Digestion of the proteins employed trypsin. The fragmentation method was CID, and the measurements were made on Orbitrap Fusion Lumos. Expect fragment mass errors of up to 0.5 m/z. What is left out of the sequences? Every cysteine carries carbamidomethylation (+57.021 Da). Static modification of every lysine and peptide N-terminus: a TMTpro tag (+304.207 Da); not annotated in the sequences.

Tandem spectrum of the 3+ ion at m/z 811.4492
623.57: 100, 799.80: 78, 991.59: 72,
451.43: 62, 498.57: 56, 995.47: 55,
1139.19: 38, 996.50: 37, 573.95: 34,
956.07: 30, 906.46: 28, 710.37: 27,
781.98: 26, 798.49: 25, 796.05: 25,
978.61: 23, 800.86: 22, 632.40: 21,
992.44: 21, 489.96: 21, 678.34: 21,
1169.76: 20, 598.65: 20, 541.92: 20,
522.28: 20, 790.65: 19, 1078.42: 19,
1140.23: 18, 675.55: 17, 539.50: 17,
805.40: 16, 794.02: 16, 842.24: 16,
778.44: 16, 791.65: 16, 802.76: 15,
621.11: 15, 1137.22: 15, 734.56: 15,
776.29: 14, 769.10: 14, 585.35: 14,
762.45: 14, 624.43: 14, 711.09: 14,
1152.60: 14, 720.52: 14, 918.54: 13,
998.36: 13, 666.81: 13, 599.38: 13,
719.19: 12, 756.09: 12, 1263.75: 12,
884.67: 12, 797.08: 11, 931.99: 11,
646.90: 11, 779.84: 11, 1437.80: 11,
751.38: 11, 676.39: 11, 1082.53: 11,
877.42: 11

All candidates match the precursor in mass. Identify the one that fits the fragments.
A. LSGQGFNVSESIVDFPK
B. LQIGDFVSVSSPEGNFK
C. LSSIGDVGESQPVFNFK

LQIGDFVSVSSPEGNFK, choice B. b and y ions matched in the spectrum: 1 for A, 13 for B and 5 for C.

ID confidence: firm
Explained peaks: 623.57 -> b9-H2O++; 991.59 -> b16++; 451.43 -> y1; 498.57 -> y6++; 995.47 -> y6; 996.50 -> y6 isotope; 573.95 -> b8-H2O++; 978.61 -> b6; 632.40 -> b9++; 678.34 -> y10++; 1169.76 -> y8; 598.65 -> y2; 541.92 -> y7++; 585.35 -> y8++; 1263.75 -> b9; 1437.80 -> b11; 1082.53 -> y7